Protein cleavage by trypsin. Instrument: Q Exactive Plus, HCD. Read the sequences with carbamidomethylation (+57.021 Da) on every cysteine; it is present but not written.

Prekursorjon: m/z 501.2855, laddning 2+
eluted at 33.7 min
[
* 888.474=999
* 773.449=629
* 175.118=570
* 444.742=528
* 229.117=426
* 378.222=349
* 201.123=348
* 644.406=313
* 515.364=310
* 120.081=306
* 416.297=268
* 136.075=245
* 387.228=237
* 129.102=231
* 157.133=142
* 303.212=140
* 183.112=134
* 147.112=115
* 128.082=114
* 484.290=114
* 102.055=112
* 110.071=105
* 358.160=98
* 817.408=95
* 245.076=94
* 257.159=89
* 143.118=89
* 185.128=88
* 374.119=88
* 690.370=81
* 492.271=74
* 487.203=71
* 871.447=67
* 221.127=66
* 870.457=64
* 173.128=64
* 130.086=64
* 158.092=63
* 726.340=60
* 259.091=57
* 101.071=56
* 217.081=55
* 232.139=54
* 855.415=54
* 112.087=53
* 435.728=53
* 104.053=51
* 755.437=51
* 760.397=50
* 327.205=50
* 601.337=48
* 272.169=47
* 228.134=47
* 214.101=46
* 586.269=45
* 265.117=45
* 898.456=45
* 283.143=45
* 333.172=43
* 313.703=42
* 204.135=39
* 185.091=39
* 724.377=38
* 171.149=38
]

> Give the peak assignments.
102.055 [E immonium] | 112.087 [R-17 immonium] | 158.092 [y1-17] | 175.118 [y1] | 201.123 [a2] | 217.081 [DE-28 internal] | 229.117 [b2] | 245.076 [DE internal] | 259.091 [EE internal] | 303.212 [y2] | 313.703 [y5-18(2+)] | 358.160 [b3] | 374.119 [DEE internal] | 378.222 [y6-18(2+)] | 387.228 [y6(2+)] | 416.297 [y3] | 444.742 [y7(2+)] | 487.203 [b4] | 515.364 [y4] | 586.269 [b5] | 644.406 [y5] | 755.437 [y6-18] | 773.449 [y6] | 870.457 [y7-18] | 871.447 [y7-17] | 888.474 [y7]

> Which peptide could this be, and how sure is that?
IDEEVLKR - 0.99

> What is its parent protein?
J domain-containing protein (AXG93_285s1490, A0A176VRN1), residues 1636 to 1643; the same sequence is also encoded elsewhere (other genes: 1).

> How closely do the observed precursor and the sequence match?
m/z calculated: 501.2849. Resulting error: +1.1 ppm.